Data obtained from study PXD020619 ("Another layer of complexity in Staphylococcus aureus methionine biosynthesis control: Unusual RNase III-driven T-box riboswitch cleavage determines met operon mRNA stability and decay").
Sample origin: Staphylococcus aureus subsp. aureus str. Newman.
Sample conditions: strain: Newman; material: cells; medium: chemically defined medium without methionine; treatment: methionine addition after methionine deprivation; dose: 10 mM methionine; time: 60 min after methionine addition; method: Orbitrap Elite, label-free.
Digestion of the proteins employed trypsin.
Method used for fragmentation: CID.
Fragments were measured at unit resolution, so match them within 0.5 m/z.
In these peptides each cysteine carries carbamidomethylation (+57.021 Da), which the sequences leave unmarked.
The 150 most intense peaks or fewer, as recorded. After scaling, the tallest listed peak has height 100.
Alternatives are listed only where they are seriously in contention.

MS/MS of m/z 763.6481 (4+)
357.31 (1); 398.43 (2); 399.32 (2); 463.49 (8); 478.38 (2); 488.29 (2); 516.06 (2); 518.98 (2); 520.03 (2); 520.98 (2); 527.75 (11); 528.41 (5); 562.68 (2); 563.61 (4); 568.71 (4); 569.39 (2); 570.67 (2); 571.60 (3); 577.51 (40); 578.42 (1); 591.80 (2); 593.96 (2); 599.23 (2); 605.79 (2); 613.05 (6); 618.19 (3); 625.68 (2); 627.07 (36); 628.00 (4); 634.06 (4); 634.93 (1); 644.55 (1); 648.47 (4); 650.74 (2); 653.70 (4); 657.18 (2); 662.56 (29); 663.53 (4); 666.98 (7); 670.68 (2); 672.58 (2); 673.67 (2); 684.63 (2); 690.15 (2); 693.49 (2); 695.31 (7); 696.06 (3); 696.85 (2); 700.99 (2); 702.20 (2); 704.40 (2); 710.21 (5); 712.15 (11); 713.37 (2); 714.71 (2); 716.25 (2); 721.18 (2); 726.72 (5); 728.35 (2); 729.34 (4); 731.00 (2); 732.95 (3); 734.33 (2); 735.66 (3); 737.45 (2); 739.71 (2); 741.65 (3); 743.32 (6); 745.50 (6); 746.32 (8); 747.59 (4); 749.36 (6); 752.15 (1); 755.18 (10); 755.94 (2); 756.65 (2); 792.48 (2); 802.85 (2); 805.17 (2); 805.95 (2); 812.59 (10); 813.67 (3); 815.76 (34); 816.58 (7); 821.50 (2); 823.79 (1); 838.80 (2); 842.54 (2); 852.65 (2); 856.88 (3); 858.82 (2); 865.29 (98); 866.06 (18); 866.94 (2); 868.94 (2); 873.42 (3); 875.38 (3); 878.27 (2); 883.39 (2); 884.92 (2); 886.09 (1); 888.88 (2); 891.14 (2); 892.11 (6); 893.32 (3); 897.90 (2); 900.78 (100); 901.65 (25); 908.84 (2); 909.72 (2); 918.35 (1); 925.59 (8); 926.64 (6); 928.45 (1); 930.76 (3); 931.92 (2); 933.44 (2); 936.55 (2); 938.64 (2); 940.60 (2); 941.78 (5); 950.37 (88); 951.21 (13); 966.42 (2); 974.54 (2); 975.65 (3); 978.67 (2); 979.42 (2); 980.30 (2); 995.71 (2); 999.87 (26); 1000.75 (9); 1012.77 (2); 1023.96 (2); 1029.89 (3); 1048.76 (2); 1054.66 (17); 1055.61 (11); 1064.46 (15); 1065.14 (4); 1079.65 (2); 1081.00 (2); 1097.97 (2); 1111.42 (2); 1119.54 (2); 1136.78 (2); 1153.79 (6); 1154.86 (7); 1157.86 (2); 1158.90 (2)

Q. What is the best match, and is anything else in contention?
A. RIQEVEGLEVVAVNDLTDDDM(ox)LAHLLK
Conf.: 0.99

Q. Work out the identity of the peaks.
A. 398.43 is b3, 463.49 is b8 2+, 577.51 is b10 2+, 627.07 is b11 2+, 662.56 is b12 2+, 712.15 is b13 2+, 812.59 is b7, 813.67 is b7 isotope, 815.76 is y14 2+, 865.29 is y15 2+, 900.78 is y16 2+, 925.59 is b8, 950.37 is y17 2+, 999.87 is y18 2+, 1054.66 is b9, 1055.61 is b9 isotope, 1064.46 is y19 2+, 1153.79 is b10

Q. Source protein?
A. Glyceraldehyde-3-phosphate dehydrogenase (gapA, P0A038), residues 20 to 46; number of other genes with the same peptide: 6.

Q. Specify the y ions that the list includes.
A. y14, y15, y16, y17, y18 and y19.

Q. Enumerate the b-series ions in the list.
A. b3, b7, b8, b9, b10, b11, b12 and b13.

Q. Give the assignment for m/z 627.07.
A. The peak at m/z 627.07 comes from b11 2+, that is, the first 11 residues (RIQEVEGLEVV), charge 2+.